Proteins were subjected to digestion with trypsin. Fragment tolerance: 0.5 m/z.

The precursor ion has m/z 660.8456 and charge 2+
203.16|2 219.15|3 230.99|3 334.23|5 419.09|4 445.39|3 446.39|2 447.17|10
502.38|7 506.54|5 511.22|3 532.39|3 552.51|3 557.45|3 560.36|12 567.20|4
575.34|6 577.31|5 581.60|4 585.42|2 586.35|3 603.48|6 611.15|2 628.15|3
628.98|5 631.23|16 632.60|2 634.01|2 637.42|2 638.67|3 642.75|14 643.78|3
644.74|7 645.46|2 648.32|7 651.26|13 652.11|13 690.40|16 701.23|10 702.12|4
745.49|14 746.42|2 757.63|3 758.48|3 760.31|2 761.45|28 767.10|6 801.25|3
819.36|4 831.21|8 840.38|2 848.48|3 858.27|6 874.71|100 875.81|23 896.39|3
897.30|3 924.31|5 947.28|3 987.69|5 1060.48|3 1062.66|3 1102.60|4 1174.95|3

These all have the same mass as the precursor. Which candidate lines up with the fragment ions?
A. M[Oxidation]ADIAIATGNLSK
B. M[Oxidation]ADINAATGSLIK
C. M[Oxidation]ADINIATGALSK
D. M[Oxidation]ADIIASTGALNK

Answer: D (M[Oxidation]ADIIASTGALNK).

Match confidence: confident, 99%
Fragment assignments: 219.15 [b2]; 334.23 [b3]; 445.39 [y4]; 447.17 [b4]; 502.38 [y5]; 532.39 [a5]; 560.36 [b5]; 585.42 [y6-H2O]; 586.35 [y6-NH3]; 631.23 [b6]; 690.40 [y7]; 761.45 [y8]; 819.36 [b8]; 874.71 [y9]; 875.81 [y9 13C]; 987.69 [y10]; 1060.48 [b11]; 1102.60 [y11]